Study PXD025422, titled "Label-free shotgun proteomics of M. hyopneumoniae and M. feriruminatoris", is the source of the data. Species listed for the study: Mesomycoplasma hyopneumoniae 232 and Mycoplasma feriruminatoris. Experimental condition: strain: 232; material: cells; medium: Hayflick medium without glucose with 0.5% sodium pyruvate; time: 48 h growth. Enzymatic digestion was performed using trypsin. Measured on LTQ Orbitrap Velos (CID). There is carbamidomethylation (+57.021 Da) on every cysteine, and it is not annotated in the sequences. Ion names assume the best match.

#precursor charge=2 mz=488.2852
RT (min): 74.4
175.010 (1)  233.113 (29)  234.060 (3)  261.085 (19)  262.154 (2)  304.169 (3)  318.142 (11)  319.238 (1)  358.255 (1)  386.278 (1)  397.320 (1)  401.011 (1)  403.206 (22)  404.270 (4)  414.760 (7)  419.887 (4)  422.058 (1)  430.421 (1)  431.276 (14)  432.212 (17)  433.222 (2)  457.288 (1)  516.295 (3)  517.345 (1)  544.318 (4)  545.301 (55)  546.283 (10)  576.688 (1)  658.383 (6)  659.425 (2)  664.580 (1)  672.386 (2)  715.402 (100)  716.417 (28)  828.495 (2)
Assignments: 304.169 (y2 +ER) | 432.212 (y3 +Q) | 545.301 (y4 +L) | 658.383 (y5 +I) | 715.402 (y6 +G) | 828.495 (y7 +L) | 414.760 (y7++) | 431.276 (b4) | 672.386 (b6 +LQ) | 433.222 (y3 13C) | 716.417 (y6 13C)
Sequence: FLGILQER
Chance of being right: 99%
Share of listed intensity explained: 65%; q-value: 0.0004; From protein: Threonine--tRNA ligase (thrS, Q5ZZU9); Protein's organism: Mesomycoplasma hyopneumoniae